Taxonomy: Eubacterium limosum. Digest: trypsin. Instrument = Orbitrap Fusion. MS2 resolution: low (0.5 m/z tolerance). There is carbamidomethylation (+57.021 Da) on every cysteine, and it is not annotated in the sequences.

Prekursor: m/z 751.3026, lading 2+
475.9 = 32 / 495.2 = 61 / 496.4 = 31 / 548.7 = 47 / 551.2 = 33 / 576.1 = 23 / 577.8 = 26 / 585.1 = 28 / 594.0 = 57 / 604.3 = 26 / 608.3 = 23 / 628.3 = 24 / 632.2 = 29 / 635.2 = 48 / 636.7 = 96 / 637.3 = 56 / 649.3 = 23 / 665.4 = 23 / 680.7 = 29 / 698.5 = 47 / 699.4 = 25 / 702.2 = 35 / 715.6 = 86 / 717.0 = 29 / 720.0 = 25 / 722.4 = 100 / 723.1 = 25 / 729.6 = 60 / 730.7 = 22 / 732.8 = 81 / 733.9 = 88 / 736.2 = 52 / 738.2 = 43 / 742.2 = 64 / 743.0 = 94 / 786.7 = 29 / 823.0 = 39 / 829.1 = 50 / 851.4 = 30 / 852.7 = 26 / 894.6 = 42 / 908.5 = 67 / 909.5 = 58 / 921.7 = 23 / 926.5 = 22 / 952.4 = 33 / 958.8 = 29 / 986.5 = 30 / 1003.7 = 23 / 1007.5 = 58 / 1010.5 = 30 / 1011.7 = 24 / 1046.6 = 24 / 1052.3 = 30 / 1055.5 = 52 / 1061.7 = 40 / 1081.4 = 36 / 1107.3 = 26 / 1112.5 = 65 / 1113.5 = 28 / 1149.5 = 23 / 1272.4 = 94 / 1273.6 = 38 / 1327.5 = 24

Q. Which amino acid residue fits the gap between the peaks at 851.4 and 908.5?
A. The residue matching the gap of 57.1 is glycine (G), residue mass 57.0.

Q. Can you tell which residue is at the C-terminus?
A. The residue is arginine (R).

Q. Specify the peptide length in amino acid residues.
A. It has 13 residues.

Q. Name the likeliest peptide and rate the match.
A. TQCGFGEGGICCR [confident]

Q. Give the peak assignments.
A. 495.2 [y3] | 608.3 [y4] | 665.4 [y5] | 722.4 [y6] | 851.4 [y7] | 908.5 [y8] | 1055.5 [y9] | 1112.5 [y10] | 1272.4 [y11] | 1007.5 [b10] | 1327.5 [b12] | 1149.5 [b11-H2O] | 742.2 [prec-H2O 2+] | 1113.5 [y10 isotope] | 1273.6 [y11 isotope]

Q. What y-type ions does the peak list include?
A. y3, y4, y5, y6, y7, y8, y9, y10 and y11.

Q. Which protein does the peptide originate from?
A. Carbon monoxide dehydrogenase (cooS, A0AAC9W304), residues 36 to 48.

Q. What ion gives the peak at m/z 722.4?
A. What appears at m/z 722.4 is y6, namely the last 6 residues (GGICCR), charge 1+.